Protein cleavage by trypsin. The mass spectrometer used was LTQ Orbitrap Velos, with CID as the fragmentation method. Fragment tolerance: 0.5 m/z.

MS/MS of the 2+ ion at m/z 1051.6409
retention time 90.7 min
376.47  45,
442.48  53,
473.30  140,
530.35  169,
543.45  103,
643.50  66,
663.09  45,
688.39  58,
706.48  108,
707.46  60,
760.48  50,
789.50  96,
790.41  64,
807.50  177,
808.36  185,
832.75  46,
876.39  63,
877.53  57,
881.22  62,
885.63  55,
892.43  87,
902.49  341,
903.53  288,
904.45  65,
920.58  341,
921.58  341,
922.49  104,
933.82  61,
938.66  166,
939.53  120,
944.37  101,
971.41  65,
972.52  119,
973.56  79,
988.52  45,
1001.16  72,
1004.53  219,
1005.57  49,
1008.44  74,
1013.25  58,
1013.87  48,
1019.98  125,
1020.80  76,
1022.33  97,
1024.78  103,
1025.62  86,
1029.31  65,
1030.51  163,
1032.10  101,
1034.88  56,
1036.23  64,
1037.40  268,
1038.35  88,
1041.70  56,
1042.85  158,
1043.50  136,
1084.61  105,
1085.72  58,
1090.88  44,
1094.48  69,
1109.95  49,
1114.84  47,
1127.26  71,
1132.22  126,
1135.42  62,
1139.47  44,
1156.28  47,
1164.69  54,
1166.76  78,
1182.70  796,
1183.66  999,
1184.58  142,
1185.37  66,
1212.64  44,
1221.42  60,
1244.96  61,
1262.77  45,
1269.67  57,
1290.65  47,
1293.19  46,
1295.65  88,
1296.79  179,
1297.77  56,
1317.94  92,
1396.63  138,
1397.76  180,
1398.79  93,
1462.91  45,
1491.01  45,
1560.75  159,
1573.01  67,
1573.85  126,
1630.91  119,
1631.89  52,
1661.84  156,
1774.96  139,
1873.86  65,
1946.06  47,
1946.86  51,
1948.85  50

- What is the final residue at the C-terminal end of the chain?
  K, lysine.

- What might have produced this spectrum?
  (tmt)-VLTYTIPISNQLGPK(tmt) - 0.99

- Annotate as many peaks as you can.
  {"y9": 1182.70, "b6": 920.58, "b6-H2O": 902.49, "b5": 807.50, "y3": 530.35, "parent-H2O²⁺": 1042.85, "y2": 473.30, "y7": 972.52, "b4": 706.48, "b3 or y8²⁺": 543.45, "b5-H2O": 789.50, "y10": 1295.65, "y7+i": 973.56, "b12": 1573.01, "y4": 643.50, "b4+i": 707.46, "b4-H2O": 688.39, "y6": 885.63, "y9-H2O": 1164.69}

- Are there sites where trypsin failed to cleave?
  No missed sites.

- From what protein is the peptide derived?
  Protein Aster-A (Gramd1a, Q8VEF1), residues 424 to 438.